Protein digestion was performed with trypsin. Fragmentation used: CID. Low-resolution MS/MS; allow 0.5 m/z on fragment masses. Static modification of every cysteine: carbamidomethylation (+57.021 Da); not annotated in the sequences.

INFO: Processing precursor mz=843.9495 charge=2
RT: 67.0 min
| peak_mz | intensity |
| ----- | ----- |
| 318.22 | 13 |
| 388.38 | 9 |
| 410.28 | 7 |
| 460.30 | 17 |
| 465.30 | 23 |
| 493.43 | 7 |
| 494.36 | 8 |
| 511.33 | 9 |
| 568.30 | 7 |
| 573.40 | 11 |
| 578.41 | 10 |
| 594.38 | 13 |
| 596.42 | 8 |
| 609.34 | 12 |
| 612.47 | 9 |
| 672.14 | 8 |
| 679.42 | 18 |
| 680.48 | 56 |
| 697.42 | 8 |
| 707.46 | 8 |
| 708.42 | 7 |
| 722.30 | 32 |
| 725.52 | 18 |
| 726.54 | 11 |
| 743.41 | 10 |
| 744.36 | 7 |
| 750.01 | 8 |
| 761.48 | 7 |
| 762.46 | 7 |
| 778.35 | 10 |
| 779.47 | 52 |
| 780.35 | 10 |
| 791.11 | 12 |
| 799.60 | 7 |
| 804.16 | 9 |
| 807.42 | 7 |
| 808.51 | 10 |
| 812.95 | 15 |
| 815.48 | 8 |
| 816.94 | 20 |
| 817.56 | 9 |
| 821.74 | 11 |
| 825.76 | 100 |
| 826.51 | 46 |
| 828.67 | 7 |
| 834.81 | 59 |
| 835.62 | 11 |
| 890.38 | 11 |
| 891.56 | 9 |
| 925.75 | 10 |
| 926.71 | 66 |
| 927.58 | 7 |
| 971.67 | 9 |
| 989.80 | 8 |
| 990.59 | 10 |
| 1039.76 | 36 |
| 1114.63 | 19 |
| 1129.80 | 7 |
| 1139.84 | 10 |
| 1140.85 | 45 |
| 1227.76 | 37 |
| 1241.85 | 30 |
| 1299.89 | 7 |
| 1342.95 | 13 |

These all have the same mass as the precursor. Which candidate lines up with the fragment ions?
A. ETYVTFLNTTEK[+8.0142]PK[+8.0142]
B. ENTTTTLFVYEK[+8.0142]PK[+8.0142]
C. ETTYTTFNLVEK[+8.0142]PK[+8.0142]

(B)

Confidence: confident
Explained peaks: y3 (388.38); y5 (680.48); y6 (779.47); y7 (926.71); y8 (1039.76); y9 (1140.85); y10 (1241.85); y11 (1342.95); y11++ (672.14); y12++ (722.30); b7 (761.48); b11 (1299.89); y6-NH3 (762.46); b7-H2O (743.41); b9-H2O (989.80); b9-NH3 (990.59); precursor-H2O++ (834.81); y6 13C (780.35); y7 13C (927.58)